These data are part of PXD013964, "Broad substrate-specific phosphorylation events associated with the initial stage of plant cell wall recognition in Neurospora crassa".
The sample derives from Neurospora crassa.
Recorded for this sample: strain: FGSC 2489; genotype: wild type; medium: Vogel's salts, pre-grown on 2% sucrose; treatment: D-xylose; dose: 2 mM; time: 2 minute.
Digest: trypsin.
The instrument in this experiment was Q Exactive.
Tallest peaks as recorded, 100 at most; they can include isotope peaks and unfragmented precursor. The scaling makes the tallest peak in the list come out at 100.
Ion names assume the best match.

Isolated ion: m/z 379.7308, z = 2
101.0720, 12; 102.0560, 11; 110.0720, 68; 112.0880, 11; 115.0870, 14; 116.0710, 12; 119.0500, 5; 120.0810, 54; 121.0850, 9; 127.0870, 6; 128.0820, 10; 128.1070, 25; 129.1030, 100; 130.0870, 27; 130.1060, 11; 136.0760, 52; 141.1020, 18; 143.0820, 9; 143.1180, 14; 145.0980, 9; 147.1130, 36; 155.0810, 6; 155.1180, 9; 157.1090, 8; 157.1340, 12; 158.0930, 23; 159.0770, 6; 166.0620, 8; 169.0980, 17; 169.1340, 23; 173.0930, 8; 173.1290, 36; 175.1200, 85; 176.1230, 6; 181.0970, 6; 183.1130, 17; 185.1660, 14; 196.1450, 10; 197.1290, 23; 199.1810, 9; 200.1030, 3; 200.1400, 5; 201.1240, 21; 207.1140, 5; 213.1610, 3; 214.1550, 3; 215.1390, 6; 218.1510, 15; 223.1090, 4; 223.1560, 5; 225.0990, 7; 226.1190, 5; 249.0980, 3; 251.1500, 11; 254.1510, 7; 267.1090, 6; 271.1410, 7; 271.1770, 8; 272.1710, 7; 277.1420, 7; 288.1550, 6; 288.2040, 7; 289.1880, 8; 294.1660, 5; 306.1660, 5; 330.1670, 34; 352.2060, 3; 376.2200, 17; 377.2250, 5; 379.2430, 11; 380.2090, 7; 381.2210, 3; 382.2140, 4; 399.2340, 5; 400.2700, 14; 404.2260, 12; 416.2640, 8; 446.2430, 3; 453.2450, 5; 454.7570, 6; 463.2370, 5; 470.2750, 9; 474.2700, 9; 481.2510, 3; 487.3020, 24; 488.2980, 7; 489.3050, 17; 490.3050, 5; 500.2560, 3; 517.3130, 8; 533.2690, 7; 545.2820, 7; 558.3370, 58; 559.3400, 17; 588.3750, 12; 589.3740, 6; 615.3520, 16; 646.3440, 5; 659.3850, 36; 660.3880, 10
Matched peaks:
- 147.1130: y1
- 218.1510: y2
- 289.1880: y3
- 200.1400: b2
- 271.1770: b3
- 399.2340: b4
- 470.2750: b5
- 129.1030: y1-H2O
- 130.0870: y1-NH3
- 201.1240: y2-NH3
- 183.1130: b2-NH3
- 254.1510: b3-NH3
- 382.2140: b4-NH3
- 453.2450: b5-NH3
- 101.0720: Q immonium
- 130.1060: y1-H2O 13C
Peptide call: KAAQAAAK
Match confidence: 90%
Formula: C32H59N11O10 | Precursor mass error: +3.2 ppm | Bond coverage: 6 of 7 | Measured neutral mass: 757.447 Da | Stretches of unproven order: K1-A2
Further peaks fit a co-eluting peptide: VTAAQLR [z=2] - y1 175.1200, y2 288.2040, y3 416.2640, y4 487.3020, y5 558.3370, y6 659.3850